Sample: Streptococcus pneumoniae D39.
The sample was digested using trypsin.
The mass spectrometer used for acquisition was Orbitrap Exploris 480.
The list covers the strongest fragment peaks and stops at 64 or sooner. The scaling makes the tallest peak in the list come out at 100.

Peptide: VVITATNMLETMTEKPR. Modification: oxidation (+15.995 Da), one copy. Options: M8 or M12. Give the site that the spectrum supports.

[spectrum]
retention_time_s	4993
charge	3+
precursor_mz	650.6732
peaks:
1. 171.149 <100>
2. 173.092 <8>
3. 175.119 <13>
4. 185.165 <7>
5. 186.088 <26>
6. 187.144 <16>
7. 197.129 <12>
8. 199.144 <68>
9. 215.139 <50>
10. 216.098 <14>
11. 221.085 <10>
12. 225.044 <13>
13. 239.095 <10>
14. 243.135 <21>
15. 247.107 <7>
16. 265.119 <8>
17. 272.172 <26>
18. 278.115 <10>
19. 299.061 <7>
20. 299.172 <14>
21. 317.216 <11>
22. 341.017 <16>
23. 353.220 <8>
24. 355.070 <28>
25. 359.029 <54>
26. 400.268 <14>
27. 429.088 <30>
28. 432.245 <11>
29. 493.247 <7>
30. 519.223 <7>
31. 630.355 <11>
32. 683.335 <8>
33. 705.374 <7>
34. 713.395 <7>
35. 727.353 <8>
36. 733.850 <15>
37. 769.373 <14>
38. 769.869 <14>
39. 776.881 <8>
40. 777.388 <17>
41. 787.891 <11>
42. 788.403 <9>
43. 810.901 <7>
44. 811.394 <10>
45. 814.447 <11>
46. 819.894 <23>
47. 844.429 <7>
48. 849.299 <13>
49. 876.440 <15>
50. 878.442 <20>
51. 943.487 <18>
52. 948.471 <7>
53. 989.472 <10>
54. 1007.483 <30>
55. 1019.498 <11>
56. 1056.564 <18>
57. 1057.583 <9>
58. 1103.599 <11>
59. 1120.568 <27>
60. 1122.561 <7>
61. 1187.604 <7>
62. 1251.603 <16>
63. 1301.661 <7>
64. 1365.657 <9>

y(7) at 878.442, y(8) at 1007.483 and y(9) at 1120.568 will fit M12 but will not fit M8. The location is M12: VVITATNMLETM(+15.99)TEKPR.

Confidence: 99%
Annotation:
171.149 → a(2)
199.144 → b(2)
215.139 → internal-IT
1007.483 → y(8)
1120.568 → y(9)
272.172 → y(2)
819.894 → y(14) 2+
243.135 → internal-LE
878.442 → y(7)
1056.564 → y(9)-CH4SO
943.487 → y(8)-CH4SO
777.388 → y(6)
1251.603 → y(10)
187.144 → internal-IT-CO
733.850 → y(12) 2+
876.440 → y(15) 2+
769.869 → y(13) 2+ M+1
216.098 → internal-TN
400.268 → y(3)
769.373 → y(13) 2+
175.119 → y(1)
197.129 → internal-IT-H2O
630.355 → y(5)
814.447 → y(7)-CH4SO
787.891 → y(14)-CH4SO 2+
989.472 → y(8)-H2O
811.394 → y(14)-NH3 2+
1365.657 → y(11)
173.092 → internal-TA
683.335 → y(11) 2+
1187.604 → y(10)-CH4SO
810.901 → y(14)-H2O 2+
713.395 → y(6)-CH4SO
1301.661 → y(11)-CH4SO